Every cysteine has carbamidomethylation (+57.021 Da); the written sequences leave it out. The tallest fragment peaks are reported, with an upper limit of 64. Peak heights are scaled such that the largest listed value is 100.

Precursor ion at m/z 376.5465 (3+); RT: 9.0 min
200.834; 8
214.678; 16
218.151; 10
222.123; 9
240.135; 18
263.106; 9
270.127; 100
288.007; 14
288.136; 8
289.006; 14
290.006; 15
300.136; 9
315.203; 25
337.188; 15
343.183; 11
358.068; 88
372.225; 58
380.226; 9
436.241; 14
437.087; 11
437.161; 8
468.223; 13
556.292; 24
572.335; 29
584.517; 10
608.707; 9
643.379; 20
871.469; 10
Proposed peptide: QKPMAK[+72.0211]GPAK (leaning)
Explained peaks:
  218.151 y2
  240.135 b2-NH3
  300.136 internal PMA
  315.203 y3
  337.188 b3-NH3
  372.225 y4
  436.241 y8++
  468.223 b4-NH3
  556.292 b5
  572.335 y5
  643.379 y6
  871.469 y8

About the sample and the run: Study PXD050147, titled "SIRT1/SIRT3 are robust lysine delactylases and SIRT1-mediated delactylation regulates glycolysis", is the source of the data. The sample originates from Homo sapiens. The study asks whether the sirtuins SIRT1 and SIRT3 remove lysine lactylation (Kla) and which proteins they target. Proteins from wild-type, SIRT1 knockout and SIRT3 knockout HepG2 cells were digested, and lactylated or acetylated peptides were enriched with pan-specific antibodies and quantified. Recorded for this sample: strain: HepG2; material: cells; health: hepatoblastoma; genotype: SIRT1 knockout; extract: lysine lactylation peptide enrichment (pan anti-Kla). The protein sample was treated with trypsin for digestion. Precursors were fragmented using HCD; instrument: Q Exactive HF.